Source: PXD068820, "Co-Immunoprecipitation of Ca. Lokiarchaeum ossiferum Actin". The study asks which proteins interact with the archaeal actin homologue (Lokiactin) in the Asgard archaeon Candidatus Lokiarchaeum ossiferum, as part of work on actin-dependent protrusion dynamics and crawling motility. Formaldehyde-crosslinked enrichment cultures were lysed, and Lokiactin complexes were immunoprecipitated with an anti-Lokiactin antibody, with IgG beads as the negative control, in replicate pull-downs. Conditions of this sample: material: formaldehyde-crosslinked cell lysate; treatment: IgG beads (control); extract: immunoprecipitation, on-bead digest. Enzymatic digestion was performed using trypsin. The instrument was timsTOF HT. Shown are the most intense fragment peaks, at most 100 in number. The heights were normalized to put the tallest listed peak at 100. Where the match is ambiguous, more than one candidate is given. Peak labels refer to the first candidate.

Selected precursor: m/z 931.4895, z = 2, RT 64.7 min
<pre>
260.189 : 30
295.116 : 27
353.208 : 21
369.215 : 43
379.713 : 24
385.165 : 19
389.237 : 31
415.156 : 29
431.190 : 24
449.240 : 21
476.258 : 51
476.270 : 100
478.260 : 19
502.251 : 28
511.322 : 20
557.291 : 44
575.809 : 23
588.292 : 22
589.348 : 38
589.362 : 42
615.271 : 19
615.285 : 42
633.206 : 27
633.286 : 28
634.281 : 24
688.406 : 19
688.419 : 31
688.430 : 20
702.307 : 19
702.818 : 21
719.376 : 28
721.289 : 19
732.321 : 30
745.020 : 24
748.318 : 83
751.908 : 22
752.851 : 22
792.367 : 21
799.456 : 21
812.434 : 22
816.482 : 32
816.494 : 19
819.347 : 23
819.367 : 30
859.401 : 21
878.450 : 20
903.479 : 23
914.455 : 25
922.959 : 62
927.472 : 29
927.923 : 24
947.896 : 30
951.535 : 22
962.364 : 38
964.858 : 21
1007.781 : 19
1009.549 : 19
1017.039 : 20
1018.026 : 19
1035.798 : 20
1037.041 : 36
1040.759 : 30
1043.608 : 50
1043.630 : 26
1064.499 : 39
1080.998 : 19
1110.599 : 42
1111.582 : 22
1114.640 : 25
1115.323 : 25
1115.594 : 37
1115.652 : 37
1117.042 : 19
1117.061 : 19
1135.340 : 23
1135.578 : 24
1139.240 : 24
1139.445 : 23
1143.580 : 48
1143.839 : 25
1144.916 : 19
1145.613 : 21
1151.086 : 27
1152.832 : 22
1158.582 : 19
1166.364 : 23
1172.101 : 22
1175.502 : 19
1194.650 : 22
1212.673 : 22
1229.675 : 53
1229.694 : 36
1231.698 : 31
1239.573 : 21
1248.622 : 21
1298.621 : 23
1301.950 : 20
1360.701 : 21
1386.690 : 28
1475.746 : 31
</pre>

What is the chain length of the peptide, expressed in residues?
Residue count: 17.

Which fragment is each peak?
476.270 (y4), 748.318 (b7), 922.959 (parent-NH3 2+), 1229.675 (y11), 1043.608 (y9), 369.215 (b4-H2O), 615.285 (b6-H2O), 589.362 (y5), 816.482 (y7), 688.419 (y6), 389.237 (y3), 1475.746 (y13), 502.251 (b5), 1386.690 (b13), 633.286 (b6), 1114.640 (y10), 819.347 (b8), 1360.701 (y12), 799.456 (y7-NH3)

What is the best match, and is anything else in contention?
1) LSSVDMDALNQVISEIK, probability 99%

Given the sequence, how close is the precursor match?
The m/z calculates to 931.4824, so the error is +7.6 ppm.

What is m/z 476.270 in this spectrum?
m/z 476.270: y4, the last 4 residues (SEIK), charge 1+.

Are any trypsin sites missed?
No site was missed.

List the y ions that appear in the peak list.
y3, y4, y5, y6, y7, y9, y10, y11, y12 and y13.